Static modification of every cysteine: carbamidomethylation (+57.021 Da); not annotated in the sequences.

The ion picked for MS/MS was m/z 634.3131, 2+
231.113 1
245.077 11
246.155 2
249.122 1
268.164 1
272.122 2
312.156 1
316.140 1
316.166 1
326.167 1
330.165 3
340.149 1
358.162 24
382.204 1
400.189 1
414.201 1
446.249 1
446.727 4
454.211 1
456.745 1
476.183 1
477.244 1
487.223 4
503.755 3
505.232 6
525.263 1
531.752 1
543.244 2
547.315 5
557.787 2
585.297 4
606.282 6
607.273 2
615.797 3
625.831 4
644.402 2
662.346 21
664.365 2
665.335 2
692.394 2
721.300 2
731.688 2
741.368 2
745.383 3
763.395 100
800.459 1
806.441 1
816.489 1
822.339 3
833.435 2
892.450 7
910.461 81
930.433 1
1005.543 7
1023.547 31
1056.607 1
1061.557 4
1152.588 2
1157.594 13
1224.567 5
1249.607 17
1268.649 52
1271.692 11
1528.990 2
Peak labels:
246.155  y2 +AR
547.315  y4 +TK(lac)
662.346  y5 +D
763.395  y6 +T
382.204  y6^2
910.461  y7 +F
1023.547  y8 +L
1152.588  y9 +E
245.077  b2 +DE
358.162  b3 +L
505.232  b4 +F
606.282  b5 +T
721.300  b6 +D
822.339  b7 +T
745.383  y6-H2O
892.450  y7-H2O
446.727  y7-H2O^2
1005.543  y8-H2O
503.755  y8-NH3^2
340.149  b3-H2O
487.223  b4-H2O
330.165  a3
231.113  int. FT-H2O
249.122  int. FT
Peptide: DELFTDTK(lac)AR (90%)
PTMs: lactylation on K8 | Backbone bonds with an ion: 8 of 9 | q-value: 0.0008 | Protein: Carnitine O-palmitoyltransferase 2, mitochondrial (Cpt2, P52825) | Residues: 232-241 | Protein's organism: Mus musculus | Measured neutral mass: 1266.612 Da

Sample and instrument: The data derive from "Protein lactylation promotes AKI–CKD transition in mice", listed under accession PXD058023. Biological source: Mus musculus. Experimental condition: material: kidney. Protease for the digest: trypsin. Acquired on timsTOF Pro. Note that fragments of known charge are reported as if singly charged.